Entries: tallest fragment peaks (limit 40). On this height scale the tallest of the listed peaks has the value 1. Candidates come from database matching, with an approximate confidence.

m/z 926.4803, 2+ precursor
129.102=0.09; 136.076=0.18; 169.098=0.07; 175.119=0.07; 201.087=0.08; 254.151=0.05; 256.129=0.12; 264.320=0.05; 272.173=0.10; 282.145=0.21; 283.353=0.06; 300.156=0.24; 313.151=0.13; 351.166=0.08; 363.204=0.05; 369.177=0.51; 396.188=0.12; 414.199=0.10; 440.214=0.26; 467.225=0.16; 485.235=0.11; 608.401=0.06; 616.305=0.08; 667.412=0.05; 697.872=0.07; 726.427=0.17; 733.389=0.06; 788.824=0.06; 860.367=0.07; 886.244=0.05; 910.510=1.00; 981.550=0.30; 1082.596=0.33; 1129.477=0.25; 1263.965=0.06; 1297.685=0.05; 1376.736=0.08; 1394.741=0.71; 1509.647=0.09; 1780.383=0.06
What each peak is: 175.119 is y1+; 726.427 is y7+; 910.510 is y9+; 981.550 is y10+; 1082.596 is y11+; 1297.685 is y13+; 1394.741 is y14+; 697.872 is y14++; 733.389 is y15++; 201.087 is b2+; 300.156 is b3+; 1376.736 is y14-H2O+; 282.145 is b3-H2O+; 369.177 is b4-H2O+; 440.214 is b5-H2O+; 169.098 is AP internal; 256.129 is SAP internal; 313.151 is PSQ internal; 414.199 is PSQT internal; 485.235 is PSQTA internal
First choice: [+42.0106]-ASVSAPSQTAPSPAAALQR
Probability correct: 0.99
Formula: C78H130N24O28
Precursor mass error: -1.4 ppm
Bond coverage: 10 of 18
Source protein: Staphylococcal nuclease domain-containing protein (snd1, A0A8P4FZI6)
Position in protein: 2-20
Stretches of unproven order: A1-S2, S7-Q8, P11-S12, P13-Q18

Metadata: The sample under study is from Dicentrarchus labrax. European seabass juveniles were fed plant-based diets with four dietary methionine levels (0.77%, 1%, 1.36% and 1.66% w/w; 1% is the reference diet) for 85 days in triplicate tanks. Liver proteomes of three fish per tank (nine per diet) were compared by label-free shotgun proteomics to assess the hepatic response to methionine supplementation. The sample: material: liver; time: 85 days of feeding. Enzyme used for proteolysis: trypsin. Acquisition was done on Q Exactive.